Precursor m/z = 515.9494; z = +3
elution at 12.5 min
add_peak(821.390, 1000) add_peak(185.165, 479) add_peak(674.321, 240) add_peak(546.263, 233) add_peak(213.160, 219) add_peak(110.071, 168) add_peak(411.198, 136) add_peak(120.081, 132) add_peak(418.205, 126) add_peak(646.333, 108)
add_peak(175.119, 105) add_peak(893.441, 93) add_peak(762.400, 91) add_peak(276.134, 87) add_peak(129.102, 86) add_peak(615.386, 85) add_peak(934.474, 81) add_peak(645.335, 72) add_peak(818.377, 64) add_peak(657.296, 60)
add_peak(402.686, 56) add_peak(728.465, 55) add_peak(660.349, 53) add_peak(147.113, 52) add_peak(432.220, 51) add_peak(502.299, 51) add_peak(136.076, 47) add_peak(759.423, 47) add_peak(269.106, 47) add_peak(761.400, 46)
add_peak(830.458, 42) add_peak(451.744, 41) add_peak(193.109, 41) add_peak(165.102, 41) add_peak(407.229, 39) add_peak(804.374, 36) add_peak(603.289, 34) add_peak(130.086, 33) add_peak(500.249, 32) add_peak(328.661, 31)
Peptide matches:
* RGSNTSSQLIQGVAK - fairly confident, 90%
Modifications: none
Molecular formula: C63H112N22O23
Calculated mass: 1544.8271 Da
Intensity explained: 10%
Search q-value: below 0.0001
Precursor neutral mass: 1544.826 Da
Ion assignments:
add_peak(821.390, 1000)(unknown) add_peak(185.165, 479)(unknown) add_peak(674.321, 240)(unknown) add_peak(546.263, 233)(unknown) add_peak(213.160, 219)(unknown) add_peak(110.071, 168)(unknown) add_peak(411.198, 136)(unknown) add_peak(120.081, 132)(unknown) add_peak(418.205, 126)(unknown) add_peak(646.333, 108)(unknown)
add_peak(175.119, 105)(unknown) add_peak(893.441, 93)(unknown) add_peak(762.400, 91)(unknown) add_peak(276.134, 87)(unknown) add_peak(129.102, 86)(y1-H2O) add_peak(615.386, 85)(y6) add_peak(934.474, 81)(unknown) add_peak(645.335, 72)(unknown) add_peak(818.377, 64)(b8) add_peak(657.296, 60)(unknown)
add_peak(402.686, 56)(unknown) add_peak(728.465, 55)(y7) add_peak(660.349, 53)(unknown) add_peak(147.113, 52)(y1) add_peak(432.220, 51)(unknown) add_peak(502.299, 51)(y5) add_peak(136.076, 47)(unknown) add_peak(759.423, 47)(unknown) add_peak(269.106, 47)(unknown) add_peak(761.400, 46)(unknown)
add_peak(830.458, 42)(unknown) add_peak(451.744, 41)(unknown) add_peak(193.109, 41)(unknown) add_peak(165.102, 41)(unknown) add_peak(407.229, 39)(unknown) add_peak(804.374, 36)(unknown) add_peak(603.289, 34)(b6) add_peak(130.086, 33)(y1-NH3) add_peak(500.249, 32)(unknown) add_peak(328.661, 31)(unknown)

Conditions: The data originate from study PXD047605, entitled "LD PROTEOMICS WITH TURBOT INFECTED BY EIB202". The sample under study is from Scophthalmus maximus. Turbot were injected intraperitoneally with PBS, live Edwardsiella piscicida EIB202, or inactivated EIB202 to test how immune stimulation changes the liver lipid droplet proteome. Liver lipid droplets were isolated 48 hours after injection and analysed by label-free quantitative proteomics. Experimental condition: material: liver lipid droplets; time: 48 hours post-injection; treatment: PBS injection (control). For digestion, trypsin was used. Recorded with HCD fragmentation (instrument: Q Exactive HF).